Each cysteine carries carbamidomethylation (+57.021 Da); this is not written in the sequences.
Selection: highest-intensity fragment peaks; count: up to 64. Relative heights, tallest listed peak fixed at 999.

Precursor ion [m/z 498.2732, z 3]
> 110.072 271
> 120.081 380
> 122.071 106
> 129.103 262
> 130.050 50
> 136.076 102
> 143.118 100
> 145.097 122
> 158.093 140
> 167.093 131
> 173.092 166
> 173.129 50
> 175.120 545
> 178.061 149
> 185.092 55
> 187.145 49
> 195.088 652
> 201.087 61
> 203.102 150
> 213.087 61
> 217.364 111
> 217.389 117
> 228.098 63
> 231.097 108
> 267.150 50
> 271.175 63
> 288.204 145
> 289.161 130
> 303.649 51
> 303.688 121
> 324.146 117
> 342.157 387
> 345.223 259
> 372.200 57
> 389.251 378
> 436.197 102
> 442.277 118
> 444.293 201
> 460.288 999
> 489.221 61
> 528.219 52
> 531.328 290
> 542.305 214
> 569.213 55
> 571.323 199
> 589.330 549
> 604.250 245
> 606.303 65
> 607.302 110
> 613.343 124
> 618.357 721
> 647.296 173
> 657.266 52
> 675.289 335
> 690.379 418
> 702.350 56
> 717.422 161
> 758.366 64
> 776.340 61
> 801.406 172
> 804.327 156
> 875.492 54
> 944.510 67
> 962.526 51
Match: ATTGSISGTVSSVGIR
Est. probability: 90%
Modifications: none
Error: +5.7 ppm
Share of listed intensity explained: 26%
Cleavages seen: 10 of 15
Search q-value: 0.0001
Protein: Mechanosensitive ion channel family protein (IGS65_008080, A0AAX1K2B6)
Neutral mass: 1491.798 Da
Identified fragments:
> 110.072 271 (unassigned)
> 120.081 380 (unassigned)
> 122.071 106 (unassigned)
> 129.103 262 (unassigned)
> 130.050 50 (unassigned)
> 136.076 102 (unassigned)
> 143.118 100 (unassigned)
> 145.097 122 (a2+)
> 158.093 140 (y1-NH3+)
> 167.093 131 (unassigned)
> 173.092 166 (b2+)
> 173.129 50 (unassigned)
> 175.120 545 (y1+)
> 178.061 149 (unassigned)
> 185.092 55 (unassigned)
> 187.145 49 (unassigned)
> 195.088 652 (unassigned)
> 201.087 61 (unassigned)
> 203.102 150 (unassigned)
> 213.087 61 (unassigned)
> 217.364 111 (unassigned)
> 217.389 117 (unassigned)
> 228.098 63 (unassigned)
> 231.097 108 (unassigned)
> 267.150 50 (unassigned)
> 271.175 63 (y2-NH3+)
> 288.204 145 (y2+)
> 289.161 130 (unassigned)
> 303.649 51 (unassigned)
> 303.688 121 (unassigned)
> 324.146 117 (unassigned)
> 342.157 387 (unassigned)
> 345.223 259 (y3+)
> 372.200 57 (unassigned)
> 389.251 378 (unassigned)
> 436.197 102 (unassigned)
> 442.277 118 (unassigned)
> 444.293 201 (y4+)
> 460.288 999 (unassigned)
> 489.221 61 (unassigned)
> 528.219 52 (unassigned)
> 531.328 290 (y5+)
> 542.305 214 (unassigned)
> 569.213 55 (unassigned)
> 571.323 199 (unassigned)
> 589.330 549 (unassigned)
> 604.250 245 (unassigned)
> 606.303 65 (unassigned)
> 607.302 110 (unassigned)
> 613.343 124 (unassigned)
> 618.357 721 (y6+)
> 647.296 173 (unassigned)
> 657.266 52 (unassigned)
> 675.289 335 (unassigned)
> 690.379 418 (unassigned)
> 702.350 56 (unassigned)
> 717.422 161 (y7+)
> 758.366 64 (b9-H2O+)
> 776.340 61 (unassigned)
> 801.406 172 (unassigned)
> 804.327 156 (unassigned)
> 875.492 54 (y9+)
> 944.510 67 (y10-H2O+)
> 962.526 51 (y10+)

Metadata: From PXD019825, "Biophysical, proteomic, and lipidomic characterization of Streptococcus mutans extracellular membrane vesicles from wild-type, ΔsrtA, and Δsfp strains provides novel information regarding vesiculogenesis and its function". The analysed material came from Streptococcus mutans serotype C. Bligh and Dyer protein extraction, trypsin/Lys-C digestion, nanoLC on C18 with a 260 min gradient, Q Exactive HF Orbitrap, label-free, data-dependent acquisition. Experimental condition: material: cytoplasmic membrane; medium: Terleckyj defined medium; genotype: wild type. Digestion protease: trypsin. Instrument for these spectra: Q Exactive HF.